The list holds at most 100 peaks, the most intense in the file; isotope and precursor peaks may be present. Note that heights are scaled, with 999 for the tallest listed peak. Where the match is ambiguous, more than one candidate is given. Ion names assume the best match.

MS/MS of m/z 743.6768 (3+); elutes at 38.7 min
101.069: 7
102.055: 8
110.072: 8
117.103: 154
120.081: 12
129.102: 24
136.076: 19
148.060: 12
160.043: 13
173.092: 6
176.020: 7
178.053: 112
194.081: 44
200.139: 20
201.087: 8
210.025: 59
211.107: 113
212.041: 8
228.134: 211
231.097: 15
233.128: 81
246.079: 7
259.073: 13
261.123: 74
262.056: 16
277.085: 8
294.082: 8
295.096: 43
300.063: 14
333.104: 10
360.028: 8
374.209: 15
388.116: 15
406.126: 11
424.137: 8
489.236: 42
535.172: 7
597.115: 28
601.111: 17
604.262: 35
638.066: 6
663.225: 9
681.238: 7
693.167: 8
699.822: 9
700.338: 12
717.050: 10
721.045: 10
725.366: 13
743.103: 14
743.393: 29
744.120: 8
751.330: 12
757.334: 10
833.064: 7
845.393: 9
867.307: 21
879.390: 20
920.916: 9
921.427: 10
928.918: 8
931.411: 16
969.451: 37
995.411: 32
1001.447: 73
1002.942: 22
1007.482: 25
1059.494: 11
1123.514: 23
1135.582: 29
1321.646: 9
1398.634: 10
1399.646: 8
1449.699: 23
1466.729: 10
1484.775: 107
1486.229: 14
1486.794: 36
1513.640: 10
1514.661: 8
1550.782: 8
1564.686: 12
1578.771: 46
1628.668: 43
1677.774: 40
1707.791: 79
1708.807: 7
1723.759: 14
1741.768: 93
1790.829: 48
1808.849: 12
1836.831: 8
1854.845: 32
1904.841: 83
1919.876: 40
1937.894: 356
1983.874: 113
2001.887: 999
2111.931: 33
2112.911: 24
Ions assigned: y1 +E (148.060); y2 +M(+15.99) (295.096); y3 +E (424.137); y5 +QE (681.238); y7 +KW (995.411); y8 +K (1123.514); y10 +FQ (1398.634); y10++ (699.822); y11++ +D (757.334); y13 +LD (1741.768); y14 +Y (1904.841); y15 +P (2001.887); y15++ (1001.447); b2 +VQ (228.134); y2-CH4SO (231.097); y2-H2O (277.085); y3-H2O (406.126); y4-H2O (535.172); y5-H2O (663.225); y7-CH4SO (931.411); y12-CH4SO (1564.686); y13-CH4SO (1677.774); y13-H2O (1723.759); y15-CH4SO (1937.894); y15-H2O (1983.874); y15-CH4SO++ (969.451); y16-H2O (2111.931); b2-NH3 (211.107); a2 (200.139); internal-PY-CO (233.128); internal-PY (261.123); internal-PYL (374.209); internal-PYLD (489.236); internal-PYLDD (604.262); internal-PYLDDF (751.330); imm. Q (101.069); imm. E (102.055); imm. F (120.081); imm. Y (136.076); y10 13C (1399.646)
ID: VQPYLDDFQKKWQEEM(+15.99)E
How sure: secure
Elemental formula: C100H145N23O33S; Intensity explained: 66%; Bond coverage: 11 of 16; Source protein: Apolipoprotein A-I (APOA1, P02647); Location: 121-137; Order not shown by the fragments: V1-Q2, L5-D6, F8-Q9, K11-W12, Q13-E14

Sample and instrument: The sample was taken from Homo sapiens. Sample conditions: material: serum. Enzyme: none (no digestion step). Measurements were performed with Q Exactive as the instrument.